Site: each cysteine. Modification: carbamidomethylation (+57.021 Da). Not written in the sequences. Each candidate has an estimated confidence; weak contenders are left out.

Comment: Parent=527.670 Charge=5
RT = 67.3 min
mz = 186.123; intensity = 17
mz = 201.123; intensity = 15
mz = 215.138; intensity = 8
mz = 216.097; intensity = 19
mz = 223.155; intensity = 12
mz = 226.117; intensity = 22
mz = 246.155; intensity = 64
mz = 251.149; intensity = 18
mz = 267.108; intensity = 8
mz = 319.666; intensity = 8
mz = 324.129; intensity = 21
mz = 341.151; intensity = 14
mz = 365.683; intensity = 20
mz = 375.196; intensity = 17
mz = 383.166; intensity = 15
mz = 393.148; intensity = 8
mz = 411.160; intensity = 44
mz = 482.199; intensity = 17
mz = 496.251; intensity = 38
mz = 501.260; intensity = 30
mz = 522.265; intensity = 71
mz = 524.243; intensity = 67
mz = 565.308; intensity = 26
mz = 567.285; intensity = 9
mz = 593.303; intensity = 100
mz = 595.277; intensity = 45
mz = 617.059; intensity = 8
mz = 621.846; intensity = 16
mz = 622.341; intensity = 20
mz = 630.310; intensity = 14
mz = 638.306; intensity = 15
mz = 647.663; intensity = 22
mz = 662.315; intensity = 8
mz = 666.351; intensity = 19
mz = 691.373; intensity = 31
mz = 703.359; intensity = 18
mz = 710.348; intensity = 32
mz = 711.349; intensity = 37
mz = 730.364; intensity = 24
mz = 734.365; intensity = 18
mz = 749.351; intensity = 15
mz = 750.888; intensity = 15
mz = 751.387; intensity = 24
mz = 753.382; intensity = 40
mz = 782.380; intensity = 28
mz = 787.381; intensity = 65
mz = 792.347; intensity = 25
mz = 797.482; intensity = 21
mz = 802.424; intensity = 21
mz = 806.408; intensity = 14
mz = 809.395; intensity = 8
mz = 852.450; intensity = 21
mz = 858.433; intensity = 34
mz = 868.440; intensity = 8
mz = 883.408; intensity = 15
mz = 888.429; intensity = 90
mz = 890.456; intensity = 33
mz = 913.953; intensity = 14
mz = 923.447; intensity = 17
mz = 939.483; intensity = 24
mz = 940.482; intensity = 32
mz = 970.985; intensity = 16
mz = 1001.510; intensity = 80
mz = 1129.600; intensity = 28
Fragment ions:
y_2 +AR	246.155
y_3 +E	375.196
y_4 +F	522.265
y_5 +A	593.303
y_6 +H	730.364
y_6 2+	365.683
y_7 +G	787.381
y_8 +T	888.429
y_9 +L	1001.510
y_9 2+	501.260
y_10 +K	1129.600
y_10 2+	565.308
y_11 2+ +L	621.846
y_13 2+ +EE	750.888
y_15 2+ +SQ	858.433
y_17 2+ +PQ	970.985
y_17 3+	647.663
y_14-NH3 2+	806.408
y_16-NH3 2+	913.953
int(LT)	215.138
int(QS)	216.097
int(HL-CO)	223.155
int(PQ)	226.117
int(HL)	251.149
int(EH)	267.108
int(GEH)	324.129
int(SGEH)	411.160
y_13 2+ 13C	751.387
Proposed sequence: VASGEHLPQSQEELKLTGHAFEAR
How sure: 99%
Modifications: none | Molecular formula: C114H180N34O38 | Explained intensity: 54% | Cleavages seen: 13 of 23 | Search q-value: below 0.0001 | Measured neutral mass: 2633.314 Da | Residues the ladder does not order: V1-L7, P8-Q9, S10-Q11, A23-R24

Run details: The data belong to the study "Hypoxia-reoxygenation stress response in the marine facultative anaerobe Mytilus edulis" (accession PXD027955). Sample from Mytilus edulis. Sample conditions: material: digestive gland mitochondria; extract: phosphoprotein enrichment; treatment: hypoxia-reoxygenation (10 min anoxia, 15 min reoxygenation). The proteins were cleaved with trypsin. The instrument used was Q Exactive.